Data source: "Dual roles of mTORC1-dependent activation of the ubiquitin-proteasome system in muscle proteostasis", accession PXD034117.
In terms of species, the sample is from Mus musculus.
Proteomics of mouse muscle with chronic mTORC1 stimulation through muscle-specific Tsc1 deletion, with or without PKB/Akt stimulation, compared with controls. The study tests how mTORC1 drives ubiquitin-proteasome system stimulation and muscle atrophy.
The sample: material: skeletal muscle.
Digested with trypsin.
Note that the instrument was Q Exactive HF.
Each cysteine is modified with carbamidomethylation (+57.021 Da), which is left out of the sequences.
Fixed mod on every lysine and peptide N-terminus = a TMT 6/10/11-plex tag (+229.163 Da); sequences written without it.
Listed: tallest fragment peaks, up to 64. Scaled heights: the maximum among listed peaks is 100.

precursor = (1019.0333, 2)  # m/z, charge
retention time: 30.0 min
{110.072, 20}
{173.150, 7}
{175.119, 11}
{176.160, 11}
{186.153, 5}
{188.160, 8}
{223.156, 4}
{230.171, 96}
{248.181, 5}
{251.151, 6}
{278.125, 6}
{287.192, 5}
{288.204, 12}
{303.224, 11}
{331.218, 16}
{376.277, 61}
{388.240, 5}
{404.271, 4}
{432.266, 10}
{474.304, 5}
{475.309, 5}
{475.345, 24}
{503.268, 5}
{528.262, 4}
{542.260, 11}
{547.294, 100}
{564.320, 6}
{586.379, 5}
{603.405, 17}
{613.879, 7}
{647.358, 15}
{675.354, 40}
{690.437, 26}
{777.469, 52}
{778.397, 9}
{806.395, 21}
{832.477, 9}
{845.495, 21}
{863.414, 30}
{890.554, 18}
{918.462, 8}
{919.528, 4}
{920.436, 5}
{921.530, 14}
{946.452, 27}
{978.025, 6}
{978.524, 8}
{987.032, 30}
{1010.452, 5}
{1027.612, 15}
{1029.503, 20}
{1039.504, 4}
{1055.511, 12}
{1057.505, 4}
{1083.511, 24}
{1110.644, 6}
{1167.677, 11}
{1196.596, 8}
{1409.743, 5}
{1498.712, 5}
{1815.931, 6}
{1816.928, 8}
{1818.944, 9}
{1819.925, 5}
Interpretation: TTDQMGM(ox)HISSQVK
How sure: 99%
Modified residues: oxidation on M7; Chemical formula: C79[13C]8H147N21[15N]2O28S2; Intensity explained: 73%; Cleavages seen: 13 of 13; From protein: Titin (Ttn, A2ASS6); Residues: 780-793; Species: Mus musculus; Order not shown by the fragments: none
Annotated peaks:
* 110.07 = immonium H
* 223.16 = int. HI-CO
* 230.17 = tag ion
* 251.15 = int. HI
* 303.22 = a1
* 331.22 = b1
* 376.28 = y1
* 404.27 = a2
* 432.27 = b2
* 475.35 = y2
* 547.29 = b3
* 586.38 = y3-NH3
* 603.41 = y3
* 647.36 = a4
* 675.35 = b4
* 690.44 = y4
* 777.47 = y5
* 778.40 = a5
* 806.40 = b5
* 863.41 = b6
* 890.55 = y6
* 946.45 = b7-CH4SO
* 987.03 = parent-CH4SO²⁺
* 1010.45 = b7
* 1027.61 = y7
* 1083.51 = b8-CH4SO
* 1110.64 = y8-CH4SO
* 1167.68 = y9-CH4SO
* 1196.60 = b9-CH4SO
* 1498.71 = b12-CH4SO